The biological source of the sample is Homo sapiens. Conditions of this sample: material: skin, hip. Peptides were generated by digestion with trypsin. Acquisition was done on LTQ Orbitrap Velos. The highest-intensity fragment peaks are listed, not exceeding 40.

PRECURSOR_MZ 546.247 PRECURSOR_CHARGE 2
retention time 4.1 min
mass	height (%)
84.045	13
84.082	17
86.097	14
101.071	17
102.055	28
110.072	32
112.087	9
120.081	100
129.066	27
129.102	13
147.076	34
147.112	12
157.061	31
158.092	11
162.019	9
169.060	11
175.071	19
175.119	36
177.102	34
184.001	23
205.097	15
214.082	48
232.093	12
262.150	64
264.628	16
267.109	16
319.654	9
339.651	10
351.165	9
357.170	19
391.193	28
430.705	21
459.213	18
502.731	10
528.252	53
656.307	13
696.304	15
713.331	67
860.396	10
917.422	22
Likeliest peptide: SSGFGQHESR, probability 99%
Mods: none | Elemental formula: C44H66N16O17 | Theoretical neutral mass: 1090.4792 Da | Matched intensity: 83% | Bond coverage: 9 of 9 | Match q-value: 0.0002 | Neutral mass: 1090.479 Da | Order not fixed by the main ion series: none
Ion assignments: 84.045 -> imm(E-H2O), 101.071 -> imm(Q), 102.055 -> imm(E), 110.072 -> imm(H), 112.087 -> imm(R-NH3), 120.081 -> imm(F), 147.076 -> a2, 157.061 -> b2-H2O, 158.092 -> y1-NH3, 175.071 -> b2, 175.119 -> y1, 177.102 -> int(GF-CO), 205.097 -> int(GF), 214.082 -> b3-H2O, 232.093 -> b3, 262.150 -> y2, 267.109 -> int(HE), 319.654 -> y5-H2O++, 357.170 -> y6++, 391.193 -> y3, 430.705 -> y7++, 459.213 -> y8++, 502.731 -> y9++, 528.252 -> y4, 656.307 -> y5, 696.304 -> y6-NH3, 713.331 -> y6, 860.396 -> y7, 917.422 -> y8